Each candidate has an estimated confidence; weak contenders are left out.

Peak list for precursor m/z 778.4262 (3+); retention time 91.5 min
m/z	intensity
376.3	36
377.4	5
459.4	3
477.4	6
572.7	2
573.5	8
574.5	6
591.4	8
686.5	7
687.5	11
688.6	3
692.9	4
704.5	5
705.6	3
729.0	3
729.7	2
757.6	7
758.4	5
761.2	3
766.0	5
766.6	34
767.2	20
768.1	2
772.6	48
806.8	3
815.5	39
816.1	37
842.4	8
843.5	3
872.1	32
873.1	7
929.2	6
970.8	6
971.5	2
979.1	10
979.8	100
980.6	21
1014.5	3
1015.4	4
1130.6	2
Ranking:
#1 [TMT6plex]-NQVTAVTADGSEQVINTK[TMT6plex] (good, 90%)
Modified residues: a TMT 6/10/11-plex tag on the N-terminus and a TMT 6/10/11-plex tag on K18; Calculated monoisotopic mass: 2332.2640 Da; Mass error: -3.1 ppm; Bond coverage: 7 of 17; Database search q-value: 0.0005; Organism: Sparus aurata
Annotation: y1 at 376.3, y1 M+1 at 377.4, y2-H2O at 459.4, y2 at 477.4, y3-H2O at 573.5, y3 at 591.4, y4-H2O at 686.5, y4-NH3 or y11-NH3 2+ at 687.5, y4 at 704.5, y4 M+1 at 705.6, b13 2+ at 766.0, precursor-H2O 3+ at 772.6, b14 2+ at 815.5, b6 at 842.4, b6 M+1 at 843.5, b15 2+ at 872.1, b16 2+ at 929.2, b17 2+ at 979.8, b8 at 1014.5, y8-NH3 at 1130.6

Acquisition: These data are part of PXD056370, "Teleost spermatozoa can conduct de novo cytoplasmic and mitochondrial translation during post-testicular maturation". Origin (species): Sparus aurata. enzyme=trypsin. Method used for fragmentation: CID. MS2 resolution: low (0.5 m/z tolerance).